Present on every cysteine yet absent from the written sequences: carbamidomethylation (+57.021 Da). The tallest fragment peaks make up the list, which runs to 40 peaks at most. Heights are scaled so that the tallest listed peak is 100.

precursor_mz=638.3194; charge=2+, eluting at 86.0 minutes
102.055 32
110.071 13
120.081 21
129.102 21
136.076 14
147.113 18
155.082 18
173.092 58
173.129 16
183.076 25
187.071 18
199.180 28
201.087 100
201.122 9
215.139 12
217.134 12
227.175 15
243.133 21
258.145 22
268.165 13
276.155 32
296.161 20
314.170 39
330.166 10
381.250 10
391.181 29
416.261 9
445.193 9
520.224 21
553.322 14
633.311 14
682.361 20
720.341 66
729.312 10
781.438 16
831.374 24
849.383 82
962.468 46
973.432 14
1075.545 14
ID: EALLESLEDEK, very high, 99%
Molecular formula: C54H90N12O23 | Theoretical neutral mass: 1274.6242 Da | Mass error: +0.1 ppm | Matched intensity: 80% | Bond coverage: 9 of 10 | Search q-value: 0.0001 | Protein: Delta-aminolevulinic acid dehydratase (hemB, P56074) | Position in protein: 227-237 | Taxon: Helicobacter pylori | Residues whose order the peaks leave open: E1-A2
Explained peaks:
| m/z | ion |
|---|---|
| 201.087 | b2 |
| 849.383 | y7 |
| 720.341 | y6 |
| 173.092 | a2 |
| 962.468 | y8 |
| 314.170 | b3 |
| 276.155 | y2 |
| 102.055 | a1 |
| 391.181 | y3 |
| 199.180 | int LL-CO |
| 183.076 | b2-H2O |
| 831.374 | y7-H2O |
| 258.145 | y2-H2O |
| 129.102 | y1-H2O |
| 243.133 | int LE |
| 520.224 | y4 |
| 296.161 | b3-H2O |
| 147.113 | y1 |
| 173.129 | int SL-CO |
| 227.175 | int LL |
| 1075.545 | y9 |
| 633.311 | y5 |
| 215.139 | int LE-CO |
| 330.166 | int LES |
| 201.122 | int SL |
| 445.193 | int SLED |

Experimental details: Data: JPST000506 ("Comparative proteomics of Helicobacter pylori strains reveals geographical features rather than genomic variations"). Conditions of this sample: organism: Helicobacter pylori. Peptides were produced with trypsin as the protease.